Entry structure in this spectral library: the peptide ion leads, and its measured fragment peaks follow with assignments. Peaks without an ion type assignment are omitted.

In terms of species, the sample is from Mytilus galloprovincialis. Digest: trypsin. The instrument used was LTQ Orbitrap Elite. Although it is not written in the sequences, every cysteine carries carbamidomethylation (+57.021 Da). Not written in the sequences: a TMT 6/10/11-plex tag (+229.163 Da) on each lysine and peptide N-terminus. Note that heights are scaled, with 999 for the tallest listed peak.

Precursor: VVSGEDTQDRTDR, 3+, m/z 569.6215
102.055, 162 imm. E
112.087, 131 imm. R-NH3
158.092, 79 y1-NH3
175.119, 999 y1
230.114, 89 int TQ
230.170, 723 intact tag
301.244, 310 a1
329.239, 553 b1
373.184, 90 y3-H2O
391.194, 209 y3
428.307, 332 b2
515.340, 246 b3
530.267, 147 y4-NH3
547.295, 233 y4
572.361, 385 b4
645.294, 312 y5-NH3
673.407, 111 a5
701.405, 232 b5
773.352, 142 y6-NH3
816.430, 543 b6
874.398, 101 y7-NH3
891.427, 286 y7
989.428, 133 y8-NH3
1262.527, 287 y11-NH3
1361.581, 78 y12-NH3
1378.613, 213 y12
Estimated confidence: very high, 99%